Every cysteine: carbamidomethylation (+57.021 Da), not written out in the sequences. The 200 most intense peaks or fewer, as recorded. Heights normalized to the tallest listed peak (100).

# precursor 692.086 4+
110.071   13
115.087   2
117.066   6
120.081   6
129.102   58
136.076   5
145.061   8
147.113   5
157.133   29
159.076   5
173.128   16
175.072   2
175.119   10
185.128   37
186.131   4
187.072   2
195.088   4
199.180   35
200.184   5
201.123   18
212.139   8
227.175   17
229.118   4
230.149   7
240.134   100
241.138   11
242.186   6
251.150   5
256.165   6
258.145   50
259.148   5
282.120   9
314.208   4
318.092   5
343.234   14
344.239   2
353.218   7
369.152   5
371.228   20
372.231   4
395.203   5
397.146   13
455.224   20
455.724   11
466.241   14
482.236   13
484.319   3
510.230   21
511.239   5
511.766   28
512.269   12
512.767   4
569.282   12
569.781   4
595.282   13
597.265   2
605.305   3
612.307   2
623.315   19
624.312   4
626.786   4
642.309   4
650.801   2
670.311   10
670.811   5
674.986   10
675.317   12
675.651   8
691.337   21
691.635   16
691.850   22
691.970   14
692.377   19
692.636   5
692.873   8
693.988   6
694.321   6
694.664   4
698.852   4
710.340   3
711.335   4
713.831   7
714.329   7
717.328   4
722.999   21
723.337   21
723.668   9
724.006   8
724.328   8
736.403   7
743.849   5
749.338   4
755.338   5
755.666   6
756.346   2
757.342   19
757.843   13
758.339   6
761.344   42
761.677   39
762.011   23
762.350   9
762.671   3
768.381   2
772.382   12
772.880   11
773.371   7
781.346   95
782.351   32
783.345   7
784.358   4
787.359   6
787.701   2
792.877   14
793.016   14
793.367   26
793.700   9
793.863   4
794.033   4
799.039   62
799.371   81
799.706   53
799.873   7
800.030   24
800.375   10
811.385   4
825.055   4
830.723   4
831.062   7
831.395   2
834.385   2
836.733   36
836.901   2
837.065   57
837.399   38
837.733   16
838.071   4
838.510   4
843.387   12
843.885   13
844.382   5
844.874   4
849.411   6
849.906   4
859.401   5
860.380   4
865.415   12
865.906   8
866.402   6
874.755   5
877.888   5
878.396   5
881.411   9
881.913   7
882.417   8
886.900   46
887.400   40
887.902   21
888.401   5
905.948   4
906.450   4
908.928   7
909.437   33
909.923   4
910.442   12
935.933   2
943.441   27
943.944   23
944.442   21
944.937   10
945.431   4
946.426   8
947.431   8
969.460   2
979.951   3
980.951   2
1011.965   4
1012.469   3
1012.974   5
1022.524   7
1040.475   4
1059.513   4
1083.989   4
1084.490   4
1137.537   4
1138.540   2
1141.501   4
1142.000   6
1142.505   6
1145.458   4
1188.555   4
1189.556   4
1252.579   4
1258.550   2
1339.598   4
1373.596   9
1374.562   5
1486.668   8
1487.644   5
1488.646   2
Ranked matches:
  GSIILDSGHLSTASSSDDLKGEEGSFR, high
Modified residues: none; Explained intensity: 68%; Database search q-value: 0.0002; Precursor neutral mass: 2764.315 Da; Order taken from the database: G1-S2, T12-A13, G24-F26
Marked peaks: b3-H2O 240.134, y7 781.346, y23^3+i 799.371, y23^3 799.039, y24^3+i 837.065, y23^3+2i 799.706, b3 258.145, y17^2 886.900, y22^3 761.344, y17^2+i 887.400, y22^3+i 761.677, y24^3+2i 837.399, y24^3 836.733, int. II-CO 199.180, y8 909.437, y7+i 782.351, y9^2 511.766, y18^2 943.441, y22^3+2i 762.011, y18^2+i 943.944, y21^3 722.999, y17^2+2i 887.902, y18^2+2i 944.442, y21^3+i 723.337, b4 371.228, y8^2 455.224, y14^2 757.342, int. SI 201.123, int. II 227.175, y24^3+3i 837.733, int. SI-CO 173.128, y4 466.241, a4 343.234, int. DSGH 397.146, y14^2+i 757.843, y16^2+i 843.885, Imm-H 110.071, y5 595.282, y19^3+i 675.317, y16^2 843.387, y9^2+i 512.269, y8+i 910.442, y10^2 569.282, y8^2+i 455.724, b3-H2O+i 241.138, y18^2+3i 944.937, y1 175.119, y12^2 670.311, y19^3 674.986, int. SGH 282.120, y22^3+3i 762.350, y21^3+2i 723.668, y6 724.328, y19^3+2i 675.651, b2 145.061, y21^3+3i 724.006, b4-H2O 353.218, a3 230.149, y9 1022.524, y13^2 713.831, y13^2+i 714.329, a2 117.066, y20^3+i 694.321, int. LK 242.186, Imm-F 120.081, y22^2+i 1142.000, y14^2+2i 758.339, y20^3 693.988, y22^2+2i 1142.505, int. AS 159.076, y17-H2O^2 877.888, b3+i 259.148, y19^2+2i 1012.974, y16^2+2i 844.382, int. SDD 318.092, int. II-CO+i 200.184, y12^2+i 670.811, int. HL 251.150, y17-H2O^2+i 878.396, int. SGHL 395.203, y17^2+3i 888.401, y10^2+i 569.781, y21^2 1083.989, y9^2+2i 512.767, y20^2 1040.475, y21^2+i 1084.490, y11 1252.579, y19^2 1011.965, int. GH 195.088, int. SII 314.208, y12 1339.598, y22^2 1141.501, int. LD 229.118, b4+i 372.231, y11^2 626.786, y19^2+i 1012.469, a4+i 344.239, int. GE 187.072, y16-H2O^2 834.385, int. SS 175.072

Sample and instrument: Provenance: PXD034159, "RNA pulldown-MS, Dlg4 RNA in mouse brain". The sample derives from Mus musculus. Sample conditions: material: brain lysate; extract: RNA pulldown eluate (biotin elution). Protein digestion was performed with trypsin. Spectra from Q Exactive HF.